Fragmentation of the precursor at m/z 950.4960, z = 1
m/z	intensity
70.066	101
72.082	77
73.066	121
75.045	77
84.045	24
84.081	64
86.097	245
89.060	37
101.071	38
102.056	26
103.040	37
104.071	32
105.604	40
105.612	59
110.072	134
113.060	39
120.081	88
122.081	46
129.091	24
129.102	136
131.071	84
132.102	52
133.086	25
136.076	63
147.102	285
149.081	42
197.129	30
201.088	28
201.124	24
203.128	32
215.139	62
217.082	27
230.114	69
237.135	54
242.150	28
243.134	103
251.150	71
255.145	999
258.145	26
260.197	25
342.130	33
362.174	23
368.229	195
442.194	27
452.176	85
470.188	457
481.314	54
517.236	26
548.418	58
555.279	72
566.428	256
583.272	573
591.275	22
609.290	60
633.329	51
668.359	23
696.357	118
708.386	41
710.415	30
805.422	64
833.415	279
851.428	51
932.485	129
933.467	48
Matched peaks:
ion	m/z
Imm-V	72.082
a1	84.045
Imm-L/I	86.097
Imm-Q	101.071
Imm-E	102.056
Imm-H	110.072
internal TQ	230.114
y2-H2O	237.135
internal QL	242.150
internal IH	251.150
y2	255.145
b3	342.130
y3	368.229
a4	442.194
b4-H2O	452.176
b4	470.188
y4	481.314
a5	555.279
b5	583.272
a6	668.359
b6	696.357
y6	710.415
a7	805.422
b7	833.415
precursor-H2O	932.485
precursor-NH3	933.467
Potential peptides:
1) [Gln->pyro-Glu]-QETQLIHV (firm)
Chemical formula: C42H67N11O14 | Calculated monoisotopic mass: 949.4869 Da | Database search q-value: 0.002 | Protein's organism: Homo sapiens | Residues the ladder does not order: Q1-E2

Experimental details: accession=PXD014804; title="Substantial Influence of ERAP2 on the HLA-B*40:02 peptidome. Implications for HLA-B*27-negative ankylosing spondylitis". Origin (species): Homo sapiens. Sample details: strain: HMy2.C1R transfected with HLA-B*40:02; material: B lymphoblastoid cells; extract: HLA class I-bound peptides (W6/32 immunoaffinity, acid elution). The peptides under study were measured in the absence of a protease digestion step. For these measurements the instrument was Q Exactive and fragmentation was done by HCD.